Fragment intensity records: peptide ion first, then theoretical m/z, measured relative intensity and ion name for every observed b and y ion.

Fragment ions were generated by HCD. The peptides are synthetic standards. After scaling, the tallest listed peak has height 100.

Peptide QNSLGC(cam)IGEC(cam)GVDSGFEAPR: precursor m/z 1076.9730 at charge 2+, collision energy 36
175.119, 45% "y1+"
243.109, 20% "b2+"
272.172, 33% "y2+"
330.141, 26% "b3+"
343.209, 37% "y3+"
472.251, 10% "y4+"
500.246, 9% "b5+"
676.341, 17% "y6+"
763.373, 100% "y7+"
878.400, 33% "y8+"
977.469, 8% "y9+"
1034.490, 39% "y10+"
1194.521, 35% "y11+"
1323.563, 15% "y12+"
1380.585, 94% "y13+"
1493.669, 19% "y14+"
1653.700, 16% "y15+"
1710.721, 30% "y16+"
1910.837, 9% "y18+"

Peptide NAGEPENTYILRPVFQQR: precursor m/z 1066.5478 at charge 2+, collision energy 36
175.119, 44% "y1+"
186.087, 63% "b2+"
243.109, 20% "b3+"
372.151, 14% "b4+"
431.236, 5% "y3+"
660.383, 5% "y10++"
710.907, 6% "y11++"
767.928, 31% "y12++"
774.426, 67% "y6+"
880.976, 100% "y14++"
974.008, 7% "y16++"
1009.526, 13% "y17++"

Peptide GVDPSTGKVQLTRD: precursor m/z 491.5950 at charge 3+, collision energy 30
134.045, 4% "y1+"
157.097, 24% "b2+"
272.124, 12% "b3+"
290.146, 1% "y2+"
366.206, 1% "y6++"
391.194, 4% "y3+"
430.253, 2% "y7++"
458.764, 11% "y8++"
485.254, 1% "b10++"
504.278, 7% "y4+"
509.288, 20% "y9++"
552.804, 42% "y10++"
592.320, 6% "b12++"
601.330, 100% "y11++"
632.336, 10% "y5+"
658.844, 29% "y12++"
670.370, 1% "b13++"
731.405, 12% "y6+"
859.500, 2% "y7+"
916.521, 5% "y8+"
1017.569, 3% "y9+"
1104.601, 3% "y10+"

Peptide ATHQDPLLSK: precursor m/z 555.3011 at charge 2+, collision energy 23
147.113, 7% "y1+"
173.092, 3% "b2+"
234.145, 19% "y2+"
310.151, 13% "b3+"
347.229, 7% "y3+"
438.210, 9% "b4+"
469.259, 100% "y8++"
519.783, 14% "y9++"
553.237, 41% "b5+"
557.366, 46% "y5+"
672.393, 12% "y6+"
763.373, 9% "b7+"
800.451, 22% "y7+"
876.457, 16% "b8+"
937.510, 8% "y8+"
963.489, 5% "b9+"

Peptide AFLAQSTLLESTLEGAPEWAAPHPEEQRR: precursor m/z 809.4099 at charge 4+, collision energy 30
175.119, 4% "y1+"
219.113, 19% "b2+"
332.197, 13% "b3+"
403.234, 7% "b4+"
407.712, 4% "y6++"
459.279, 2% "y3+"
524.768, 6% "y8++"
531.293, 5% "b5+"
534.931, 19% "y13+++"
558.610, 2% "y14+++"
560.286, 5% "y9++"
595.805, 8% "y10++"
618.325, 2% "b6+"
688.845, 18% "y11++"
717.364, 2% "y5+"
719.372, 3% "b7+"
753.366, 8% "y12++"
801.892, 100% "y13++"
832.456, 8% "b8+"
837.411, 10% "y14++"
865.922, 76% "y15++"
930.443, 51% "y16++"
986.985, 20% "y17++"
1037.509, 7% "y18++"
1074.583, 5% "b10+"
1081.025, 11% "y19++"
1145.546, 8% "y20++"
1202.088, 4% "y21++"
1352.670, 3% "y24++"

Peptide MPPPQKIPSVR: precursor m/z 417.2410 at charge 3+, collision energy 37
175.119, 22% "y1+"
229.101, 4% "b2+"
229.640, 9% "y4++"
274.187, 3% "y2+"
326.153, 6% "b3+"
350.229, 1% "y6++"
361.219, 11% "y3+"
414.259, 2% "y7++"
458.272, 100% "y4+"
462.785, 20% "y8++"
511.311, 27% "y9++"
551.265, 2% "b5+"
559.838, 1% "y10++"
571.356, 19% "y5+"
679.360, 1% "b6+"
699.451, 27% "y6+"
827.510, 12% "y7+"
924.562, 21% "y8+"
1021.615, 3% "y9+"

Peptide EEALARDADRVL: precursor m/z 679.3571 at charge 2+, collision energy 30
132.102, 3% "y1+"
231.170, 3% "y2+"
259.092, 7% "b2+"
330.130, 9% "b3+"
387.271, 40% "y3+"
443.214, 2% "b4+"
502.298, 2% "y4+"
514.251, 1% "b5+"
514.796, 2% "y9++"
550.315, 55% "y10++"
564.276, 39% "b10++"
573.336, 24% "y5+"
613.810, 17% "b11++"
614.836, 35% "y11++"
670.352, 100% "b6+"
688.362, 15% "y6+"
785.379, 24% "b7+"
971.443, 30% "b9+"

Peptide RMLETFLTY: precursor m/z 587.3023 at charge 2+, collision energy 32
182.081, 77% "y1+"
265.641, 1% "b4++"
283.129, 85% "y2+"
288.149, 1% "b2+"
316.165, 2% "b5++"
389.699, 1% "b6++"
396.213, 2% "y3+"
401.233, 3% "b3+"
446.241, 1% "b7++"
496.765, 20% "b8++"
530.276, 14% "b4+"
631.323, 37% "b5+"
778.392, 100% "b6+"
891.476, 77% "b7+"
992.523, 21% "b8+"

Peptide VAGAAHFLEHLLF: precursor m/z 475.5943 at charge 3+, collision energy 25
166.086, 12% "y1+"
171.113, 40% "b2+"
228.134, 2% "b3+"
254.137, 2% "b6++"
279.170, 20% "y2+"
299.171, 1% "b4+"
327.672, 1% "b7++"
392.254, 2% "y3+"
459.758, 1% "y7++"
507.267, 2% "b6+"
517.264, 34% "b10++"
528.287, 7% "y8++"
529.313, 4% "y4+"
563.806, 4% "y9++"
573.806, 13% "b11++"
599.324, 3% "y10++"
627.835, 91% "y11++"
630.348, 3% "b12++"
654.336, 3% "b7+"
658.356, 2% "y5+"
663.354, 100% "y12++"
767.420, 1% "b8+"
771.440, 3% "y6+"
896.462, 4% "b9+"
918.508, 4% "y7+"
1033.521, 2% "b10+"
1055.567, 2% "y8+"

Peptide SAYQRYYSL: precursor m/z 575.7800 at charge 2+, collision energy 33
132.102, 33% "y1+"
159.076, 29% "b2+"
219.134, 58% "y2+"
303.653, 2% "b5++"
322.140, 4% "b3+"
382.197, 2% "y3+"
385.185, 1% "b6++"
450.198, 1% "b4+"
466.717, 1% "b7++"
496.745, 2% "y7++"
606.299, 33% "b5+"
701.362, 32% "y5+"
769.363, 33% "b6+"
829.420, 65% "y6+"
932.426, 39% "b7+"
992.484, 100% "y7+"
1019.458, 17% "b8+"
1063.521, 6% "y8+"

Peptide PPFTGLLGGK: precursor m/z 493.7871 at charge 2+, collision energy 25
147.113, 6% "y1+"
195.113, 5% "b2+"
204.134, 6% "y2+"
244.166, 1% "y5++"
261.156, 11% "y3+"
342.181, 3% "b3+"
374.240, 4% "y4+"
396.734, 3% "y8++"
443.229, 1% "b4+"
445.261, 100% "y9++"
544.345, 5% "y6+"
613.334, 4% "b6+"
645.393, 10% "y7+"
726.419, 6% "b7+"
783.440, 2% "b8+"
792.461, 13% "y8+"
840.461, 3% "b9+"
889.514, 33% "y9+"

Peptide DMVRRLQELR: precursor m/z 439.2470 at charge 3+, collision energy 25
175.119, 17% "y1+"
247.075, 16% "b2+"
273.156, 1% "y4++"
288.203, 69% "y2+"
329.676, 8% "b5++"
329.698, 1% "y5++"
346.143, 2% "b3+"
386.218, 3% "b6++"
407.748, 11% "y6++"
417.246, 17% "y3+"
450.248, 6% "b7++"
485.799, 1% "y7++"
502.244, 2% "b4+"
514.769, 100% "b8++"
535.333, 2% "y8++"
545.304, 12% "y4+"
571.311, 23% "b9++"
658.388, 7% "y5+"

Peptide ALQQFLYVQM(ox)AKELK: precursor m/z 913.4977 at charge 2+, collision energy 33
147.113, 30% "y1+"
185.128, 53% "b2+"
260.197, 47% "y2+"
313.187, 82% "b3+"
389.239, 26% "y3+"
441.246, 45% "b4+"
517.334, 28% "y4+"
563.302, 5% "y9++"
588.314, 42% "b5+"
693.378, 5% "y11++"
701.398, 22% "b6+"
735.407, 26% "y6+"
757.408, 15% "y12++"
821.437, 14% "y13++"
863.466, 45% "y7+"
864.461, 26% "b7+"
962.534, 63% "y8+"
963.530, 28% "b8+"
1125.597, 100% "y9+"
1238.681, 84% "y10+"
1385.750, 48% "y11+"
1513.808, 18% "y12+"
1566.798, 5% "b13+"